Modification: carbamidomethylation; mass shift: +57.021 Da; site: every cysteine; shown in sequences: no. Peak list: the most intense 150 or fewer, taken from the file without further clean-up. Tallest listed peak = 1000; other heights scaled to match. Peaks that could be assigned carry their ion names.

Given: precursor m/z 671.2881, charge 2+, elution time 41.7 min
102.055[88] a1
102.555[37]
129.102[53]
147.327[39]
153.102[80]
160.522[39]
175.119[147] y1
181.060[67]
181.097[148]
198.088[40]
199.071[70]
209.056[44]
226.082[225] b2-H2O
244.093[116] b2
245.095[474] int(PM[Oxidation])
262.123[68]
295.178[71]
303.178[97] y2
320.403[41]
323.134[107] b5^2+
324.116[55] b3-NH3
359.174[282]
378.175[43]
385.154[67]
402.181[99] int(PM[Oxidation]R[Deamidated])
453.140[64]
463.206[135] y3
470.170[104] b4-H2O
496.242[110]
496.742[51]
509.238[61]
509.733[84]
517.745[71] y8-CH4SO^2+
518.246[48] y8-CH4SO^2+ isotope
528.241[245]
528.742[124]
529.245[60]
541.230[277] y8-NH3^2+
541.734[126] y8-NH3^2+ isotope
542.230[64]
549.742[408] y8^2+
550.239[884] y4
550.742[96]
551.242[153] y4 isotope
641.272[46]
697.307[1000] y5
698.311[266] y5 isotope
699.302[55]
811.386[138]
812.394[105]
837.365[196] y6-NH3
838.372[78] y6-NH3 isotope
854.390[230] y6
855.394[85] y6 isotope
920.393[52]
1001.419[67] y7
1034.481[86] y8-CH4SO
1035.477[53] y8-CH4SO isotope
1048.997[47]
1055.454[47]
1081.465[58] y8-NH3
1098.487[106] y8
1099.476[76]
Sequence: ENPM[Oxidation]R[Deamidated]FSCQR - 90%
Mods: oxidation on M4 and citrullination on R5; Bonds covered: 8 of 9; Protein match: Complement C3 (C3, P01024); Residues: 700-709; Species: Homo sapiens

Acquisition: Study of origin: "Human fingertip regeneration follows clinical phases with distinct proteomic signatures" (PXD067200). Sampled organism(s): Homo sapiens. The proteins were cleaved with trypsin. For these measurements the instrument was Q Exactive HF.